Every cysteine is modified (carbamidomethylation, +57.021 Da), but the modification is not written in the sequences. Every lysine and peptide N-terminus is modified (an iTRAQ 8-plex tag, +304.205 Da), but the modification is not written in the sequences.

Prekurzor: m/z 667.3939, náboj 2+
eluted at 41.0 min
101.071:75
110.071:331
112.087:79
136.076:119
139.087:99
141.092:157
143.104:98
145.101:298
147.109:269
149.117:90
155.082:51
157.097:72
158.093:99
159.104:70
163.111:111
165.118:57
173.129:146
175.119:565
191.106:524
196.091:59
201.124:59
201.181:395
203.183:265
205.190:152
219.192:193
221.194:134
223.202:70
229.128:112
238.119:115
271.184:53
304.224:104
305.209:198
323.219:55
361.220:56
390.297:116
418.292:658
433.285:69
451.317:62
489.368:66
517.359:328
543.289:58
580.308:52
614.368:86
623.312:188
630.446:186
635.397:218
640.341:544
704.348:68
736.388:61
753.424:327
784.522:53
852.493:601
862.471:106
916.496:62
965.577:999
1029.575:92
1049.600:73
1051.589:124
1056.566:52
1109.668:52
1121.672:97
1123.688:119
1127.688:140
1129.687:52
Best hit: LVLPGM[+15.9949]VER 50%; alternatively IVLPGM[+15.9949]VER 50%
Precursor neutral mass: 1332.773 Da
What each peak is under the best match: b1 418.292; y8-64 852.493; y1 175.119; y6-64 640.341; b2 517.359; y7-64 753.424; p-64^2+ 635.397; b3 630.446; a1 390.297; y1-17 158.093; imm R-17 112.087; y6 704.348; a2 489.368; y8 916.496; y5-64 543.289; b5 784.522

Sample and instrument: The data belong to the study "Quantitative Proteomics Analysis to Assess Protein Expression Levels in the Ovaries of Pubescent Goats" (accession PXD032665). organism=Capra hircus. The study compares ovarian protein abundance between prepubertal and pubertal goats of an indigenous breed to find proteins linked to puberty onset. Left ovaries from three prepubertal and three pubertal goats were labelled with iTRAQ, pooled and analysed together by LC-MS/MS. The sample: strain: Anhui white goat; material: ovary; itraq mix: prepubertal and pubertal ovaries. The proteins underwent trypsin digestion. MS used: Q Exactive HF.